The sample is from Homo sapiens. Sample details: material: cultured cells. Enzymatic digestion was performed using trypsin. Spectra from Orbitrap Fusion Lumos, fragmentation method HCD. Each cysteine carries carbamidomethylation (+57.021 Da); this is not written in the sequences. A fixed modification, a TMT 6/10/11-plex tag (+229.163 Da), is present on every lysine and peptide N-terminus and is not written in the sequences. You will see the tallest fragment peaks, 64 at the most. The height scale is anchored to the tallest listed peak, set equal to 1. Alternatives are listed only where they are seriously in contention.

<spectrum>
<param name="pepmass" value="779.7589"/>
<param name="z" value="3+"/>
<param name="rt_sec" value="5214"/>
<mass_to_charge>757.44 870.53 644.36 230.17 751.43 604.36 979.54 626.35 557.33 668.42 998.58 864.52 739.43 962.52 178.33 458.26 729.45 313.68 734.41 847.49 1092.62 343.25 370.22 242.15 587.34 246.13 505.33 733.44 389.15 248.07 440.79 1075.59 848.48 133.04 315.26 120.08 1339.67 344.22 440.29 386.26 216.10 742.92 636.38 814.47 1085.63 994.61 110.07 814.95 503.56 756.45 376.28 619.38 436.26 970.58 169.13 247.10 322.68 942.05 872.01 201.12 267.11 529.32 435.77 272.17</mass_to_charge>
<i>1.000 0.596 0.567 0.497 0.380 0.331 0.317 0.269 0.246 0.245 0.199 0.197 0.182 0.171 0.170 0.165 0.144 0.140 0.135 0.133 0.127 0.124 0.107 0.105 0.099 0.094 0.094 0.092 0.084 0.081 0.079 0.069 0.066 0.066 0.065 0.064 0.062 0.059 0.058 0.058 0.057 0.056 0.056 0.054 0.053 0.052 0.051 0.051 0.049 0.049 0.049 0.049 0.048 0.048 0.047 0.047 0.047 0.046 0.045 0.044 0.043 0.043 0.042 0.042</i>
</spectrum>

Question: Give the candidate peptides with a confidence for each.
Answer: NNVSLLQSCIDLFKNN
Confidence: near certain, 99%

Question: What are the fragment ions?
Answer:
120.08	imm(F)
133.04	imm(C(cam))
201.12	SL internal
216.10	QS internal
230.17	intact tag
242.15	LQ internal
247.10	y2
248.07	SC internal
344.22	b1
389.15	CID internal
458.26	b2
505.33	FK internal
557.33	b3
587.34	y3-17
604.36	y3
619.38	FKN internal
626.35	b4-18
644.36	b4
729.45	a5
733.44	DLFK internal
734.41	y4-17
739.43	b5-18
751.43	y4
757.44	b5
847.49	y5-17
864.52	y5
870.53	b6
962.52	y6-17
970.58	a7
979.54	y6
998.58	b7
1075.59	y7-17
1092.62	y7

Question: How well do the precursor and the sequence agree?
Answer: m/z calculated: 779.7594. Resulting error: -0.7 ppm.

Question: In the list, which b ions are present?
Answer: b1, b2, b3, b4, b5, b6 and b7.